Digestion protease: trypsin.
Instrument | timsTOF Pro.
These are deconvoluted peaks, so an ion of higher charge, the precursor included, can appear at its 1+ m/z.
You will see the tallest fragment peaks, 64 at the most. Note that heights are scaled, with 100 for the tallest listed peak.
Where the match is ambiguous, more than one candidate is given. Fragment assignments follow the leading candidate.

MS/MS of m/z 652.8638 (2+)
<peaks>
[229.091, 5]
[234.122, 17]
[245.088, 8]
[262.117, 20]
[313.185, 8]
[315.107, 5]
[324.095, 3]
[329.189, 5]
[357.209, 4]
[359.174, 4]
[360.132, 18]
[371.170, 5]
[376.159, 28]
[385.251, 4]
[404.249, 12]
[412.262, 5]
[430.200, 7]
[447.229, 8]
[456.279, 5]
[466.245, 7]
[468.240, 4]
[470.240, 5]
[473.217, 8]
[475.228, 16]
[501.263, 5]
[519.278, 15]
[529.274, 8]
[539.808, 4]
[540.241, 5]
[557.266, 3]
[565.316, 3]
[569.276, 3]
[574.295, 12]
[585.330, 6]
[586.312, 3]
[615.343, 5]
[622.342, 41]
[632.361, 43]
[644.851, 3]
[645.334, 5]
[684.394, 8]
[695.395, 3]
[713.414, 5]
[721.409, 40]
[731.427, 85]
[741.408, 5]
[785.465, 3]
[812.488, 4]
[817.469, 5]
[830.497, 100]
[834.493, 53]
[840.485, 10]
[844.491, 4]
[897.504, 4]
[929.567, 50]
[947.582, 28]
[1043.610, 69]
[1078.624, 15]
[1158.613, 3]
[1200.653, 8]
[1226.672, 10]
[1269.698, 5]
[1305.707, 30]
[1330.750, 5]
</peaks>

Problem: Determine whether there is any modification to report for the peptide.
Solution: No, nothing to report.

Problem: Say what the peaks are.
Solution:
234.122	a2
245.088	b2-NH3
262.117	b2
313.185	internal NVV
357.209	y6-H2O(2+)
376.159	b3
404.249	y3
456.279	y8-H2O(2+)
475.228	b4
501.263	y4-H2O
519.278	y4
557.266	b5-NH3
574.295	b5
632.361	y5
713.414	y6-H2O
731.427	y6
812.488	y7-H2O
830.497	y7
929.567	y8
1043.610	y9
1158.613	b10

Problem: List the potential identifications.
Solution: NFNVVVLDKEK, 0.99

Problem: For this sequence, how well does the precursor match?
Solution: The mass error is -0.4 ppm, as the calculated m/z is 652.8641.

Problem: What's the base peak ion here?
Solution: The signal at m/z 830.497 is annotated y7: the last 7 residues (VVLDKEK), charge 1+.

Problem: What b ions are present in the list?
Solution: b2, b3, b4, b5 and b10.